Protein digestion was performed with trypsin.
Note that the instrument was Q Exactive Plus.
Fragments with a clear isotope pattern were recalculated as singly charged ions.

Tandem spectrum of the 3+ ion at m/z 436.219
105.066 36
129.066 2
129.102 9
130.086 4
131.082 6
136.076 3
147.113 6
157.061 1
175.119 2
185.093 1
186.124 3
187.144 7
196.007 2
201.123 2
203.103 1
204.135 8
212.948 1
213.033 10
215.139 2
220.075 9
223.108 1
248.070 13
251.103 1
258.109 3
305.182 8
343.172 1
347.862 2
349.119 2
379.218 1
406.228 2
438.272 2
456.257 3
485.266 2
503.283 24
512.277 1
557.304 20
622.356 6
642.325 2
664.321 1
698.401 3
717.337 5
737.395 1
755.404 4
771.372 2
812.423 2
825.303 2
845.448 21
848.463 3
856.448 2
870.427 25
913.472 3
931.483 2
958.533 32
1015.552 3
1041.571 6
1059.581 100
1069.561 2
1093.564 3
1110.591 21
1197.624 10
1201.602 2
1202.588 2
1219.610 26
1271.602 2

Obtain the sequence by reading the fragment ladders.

The precursor ion (m/z 436.219, charge 3+) has a neutral mass of 1305.635 Da.

y series, C-terminal end first, starting from the mass of water plus a proton (19.018):
y1 147.113: +128.095 = K
y2 204.135: +57.022 = G
y3 305.182: +101.047 = T
y4 406.228: +101.046 = T
y5 503.283: +97.055 = P
y? 845.448: +342.165 = possibly R + W (order not shown)
y? 958.533: +113.085 = L/I
y? 1059.581: +101.048 = T
y? 1219.610: +160.029 = C(+57.02)
From the final y ion to the whole peptide (MH+): 87.03 = S

b series | from N-terminus | start H+ (1.007):
b2 248.070: +247.063 = possibly C(+57.02) + S (order not shown)
b3 349.119: +101.049 = T

Sequence with mass gaps: SC[Carbamidomethyl]TL<342.165>PTTGK. Each L may be isoleucine.

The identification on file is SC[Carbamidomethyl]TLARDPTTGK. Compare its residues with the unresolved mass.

ARD weighs 342.165, for the gap of 342.165.
Its calculated mass is 1305.635 Da, and the precursor gives 1305.635.

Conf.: 99%
Ions assigned:
y1 147.113
y2 204.135
y3 305.182
y4 406.228
y5 503.283
y8 845.448
y9 958.533
y10 1059.581
y11 1219.610
b2 248.070
b3 349.119
y1-H2O 129.102
y1-NH3 130.086
y2-H2O 186.124
y10-H2O 1041.571
y11-H2O 1201.602
y11-NH3 1202.588
a2 220.075
int TT-H2O 185.093
int TL-CO 187.144
int TT 203.103
int TL 215.139
int ARD 343.172
int LARD 456.257